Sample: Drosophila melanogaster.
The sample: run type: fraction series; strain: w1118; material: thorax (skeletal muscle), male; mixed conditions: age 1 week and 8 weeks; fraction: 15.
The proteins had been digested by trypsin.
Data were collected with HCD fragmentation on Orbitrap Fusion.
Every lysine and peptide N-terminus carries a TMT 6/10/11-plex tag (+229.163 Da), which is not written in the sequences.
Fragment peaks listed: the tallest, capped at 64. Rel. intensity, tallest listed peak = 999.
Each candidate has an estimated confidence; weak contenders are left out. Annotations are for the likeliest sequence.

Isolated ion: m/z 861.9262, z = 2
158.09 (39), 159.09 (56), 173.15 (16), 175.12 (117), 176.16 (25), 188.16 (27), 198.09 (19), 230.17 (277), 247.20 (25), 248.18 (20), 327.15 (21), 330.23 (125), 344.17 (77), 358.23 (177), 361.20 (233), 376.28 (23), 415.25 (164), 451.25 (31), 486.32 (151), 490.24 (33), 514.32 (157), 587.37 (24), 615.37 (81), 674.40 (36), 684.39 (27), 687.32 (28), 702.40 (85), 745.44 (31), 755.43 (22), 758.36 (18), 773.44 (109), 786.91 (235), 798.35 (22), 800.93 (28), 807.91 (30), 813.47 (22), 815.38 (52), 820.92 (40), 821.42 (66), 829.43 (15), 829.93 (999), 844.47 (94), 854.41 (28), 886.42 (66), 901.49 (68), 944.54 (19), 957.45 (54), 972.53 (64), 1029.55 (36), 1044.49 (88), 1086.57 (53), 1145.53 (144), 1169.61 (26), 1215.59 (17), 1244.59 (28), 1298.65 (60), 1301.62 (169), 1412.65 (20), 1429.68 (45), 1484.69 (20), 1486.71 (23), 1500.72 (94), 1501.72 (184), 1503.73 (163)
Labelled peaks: {"175.12": "y1 +R", "361.20": "y2 +W", "490.24": "y3 +E", "358.23": "b1 +Q", "415.25": "b2 +G", "514.32": "b3 +V", "615.37": "b4 +T", "702.40": "b5 +S", "773.44": "b6 +A", "844.47": "b7 +A", "901.49": "b8 +G", "972.53": "b9 +A", "1029.55": "b10 +G", "1086.57": "b11 +G", "158.09": "y1-NH3", "344.17": "y2-NH3", "687.32": "y6-CH4SO", "758.36": "y7-CH4SO", "815.38": "y8-CH4SO", "886.42": "y9-CH4SO", "957.45": "y10-CH4SO", "1044.49": "y11-CH4SO", "1145.53": "y12-CH4SO", "1301.62": "y14-CH4SO", "684.39": "b5-H2O", "755.43": "b6-H2O", "1169.61": "b12-CH4SO", "1298.65": "b13-CH4SO", "330.23": "a1", "486.32": "a3", "587.37": "a4", "674.40": "a5", "745.44": "a6", "944.54": "a9", "829.93": "precursor-CH4SO²⁺", "159.09": "imm. W", "230.17": "cleaved tag"}
Peptide candidates: {"QGVTSAAGAGGM(ox)EWR": "99%"}
Modified residues: oxidation on M12; Theoretical neutral mass: 1721.8358 Da; Share of listed intensity explained: 76%; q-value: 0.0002; Species: Drosophila melanogaster; Precursor neutral mass: 1721.838 Da